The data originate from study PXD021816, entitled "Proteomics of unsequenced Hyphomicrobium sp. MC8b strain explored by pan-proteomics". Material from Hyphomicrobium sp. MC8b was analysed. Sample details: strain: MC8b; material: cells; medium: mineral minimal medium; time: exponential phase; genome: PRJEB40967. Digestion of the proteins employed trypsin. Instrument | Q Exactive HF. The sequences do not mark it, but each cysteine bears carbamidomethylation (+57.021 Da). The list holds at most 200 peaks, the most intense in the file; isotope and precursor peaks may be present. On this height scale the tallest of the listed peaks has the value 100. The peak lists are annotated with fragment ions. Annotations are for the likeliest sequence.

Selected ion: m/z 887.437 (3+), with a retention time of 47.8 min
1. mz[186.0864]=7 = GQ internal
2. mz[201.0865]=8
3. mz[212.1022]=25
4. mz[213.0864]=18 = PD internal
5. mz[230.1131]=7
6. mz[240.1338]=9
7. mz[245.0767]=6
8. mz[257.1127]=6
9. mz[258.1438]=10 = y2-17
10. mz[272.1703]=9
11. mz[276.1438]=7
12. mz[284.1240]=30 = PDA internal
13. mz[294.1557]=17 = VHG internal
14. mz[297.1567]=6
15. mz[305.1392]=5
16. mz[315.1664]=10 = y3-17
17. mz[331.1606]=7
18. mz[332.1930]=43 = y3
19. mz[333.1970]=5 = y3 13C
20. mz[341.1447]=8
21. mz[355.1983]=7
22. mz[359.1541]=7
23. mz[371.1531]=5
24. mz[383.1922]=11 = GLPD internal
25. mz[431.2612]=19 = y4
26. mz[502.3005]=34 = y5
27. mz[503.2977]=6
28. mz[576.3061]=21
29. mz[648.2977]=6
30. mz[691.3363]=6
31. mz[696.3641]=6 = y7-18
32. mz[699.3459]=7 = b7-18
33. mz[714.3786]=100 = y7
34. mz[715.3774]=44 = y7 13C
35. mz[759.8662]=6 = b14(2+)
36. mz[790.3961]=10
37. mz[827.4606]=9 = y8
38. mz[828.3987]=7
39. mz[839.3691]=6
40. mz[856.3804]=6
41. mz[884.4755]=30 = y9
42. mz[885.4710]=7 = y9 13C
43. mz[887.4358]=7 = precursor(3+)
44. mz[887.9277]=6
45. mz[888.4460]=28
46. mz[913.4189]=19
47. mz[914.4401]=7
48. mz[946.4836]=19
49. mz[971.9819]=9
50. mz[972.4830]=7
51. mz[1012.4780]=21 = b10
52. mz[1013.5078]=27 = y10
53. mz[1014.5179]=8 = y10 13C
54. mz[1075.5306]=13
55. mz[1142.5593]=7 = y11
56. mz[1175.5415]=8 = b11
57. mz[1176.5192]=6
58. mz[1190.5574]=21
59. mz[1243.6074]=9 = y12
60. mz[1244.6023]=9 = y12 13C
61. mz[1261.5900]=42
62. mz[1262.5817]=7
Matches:
* AAAE(me)FNVHGTYKNTEEGLPDAVGQK, probability 35%